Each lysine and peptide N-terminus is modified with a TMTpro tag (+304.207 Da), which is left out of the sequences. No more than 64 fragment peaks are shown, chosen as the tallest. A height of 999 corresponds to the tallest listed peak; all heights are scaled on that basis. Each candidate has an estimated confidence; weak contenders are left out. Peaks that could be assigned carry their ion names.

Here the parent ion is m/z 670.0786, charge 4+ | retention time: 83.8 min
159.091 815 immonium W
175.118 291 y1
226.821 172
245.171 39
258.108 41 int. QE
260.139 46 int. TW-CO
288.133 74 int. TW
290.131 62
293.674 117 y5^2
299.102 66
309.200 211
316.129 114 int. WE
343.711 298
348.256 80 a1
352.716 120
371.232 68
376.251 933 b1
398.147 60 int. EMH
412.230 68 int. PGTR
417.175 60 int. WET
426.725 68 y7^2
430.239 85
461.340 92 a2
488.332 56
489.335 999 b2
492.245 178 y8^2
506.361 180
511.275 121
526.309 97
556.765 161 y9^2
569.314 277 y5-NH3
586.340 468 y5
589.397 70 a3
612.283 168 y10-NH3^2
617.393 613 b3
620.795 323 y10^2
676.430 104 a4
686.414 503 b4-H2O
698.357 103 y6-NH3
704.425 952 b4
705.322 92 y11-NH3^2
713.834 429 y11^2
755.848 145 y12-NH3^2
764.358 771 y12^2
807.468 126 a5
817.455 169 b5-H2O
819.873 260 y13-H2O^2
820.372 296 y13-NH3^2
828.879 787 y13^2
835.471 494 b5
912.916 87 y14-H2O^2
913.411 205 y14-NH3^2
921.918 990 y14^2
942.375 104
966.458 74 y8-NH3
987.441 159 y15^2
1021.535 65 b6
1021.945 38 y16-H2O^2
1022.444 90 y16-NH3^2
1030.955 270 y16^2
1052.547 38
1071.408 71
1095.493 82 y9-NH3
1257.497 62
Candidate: ALQSMWETWQEMHEPGTRR
Confidence in the match: 0.99
Modifications: only the fixed ones; Formula: C110[13C]7H178N32[15N]2O34S2; Backbone bonds with an ion: 14 of 18; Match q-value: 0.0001; Observed mass: 2676.285 Da; Order taken from the database: H13-E14, P15-R18

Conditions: Enzyme used for proteolysis: trypsin. Which instrument? Orbitrap Fusion Lumos.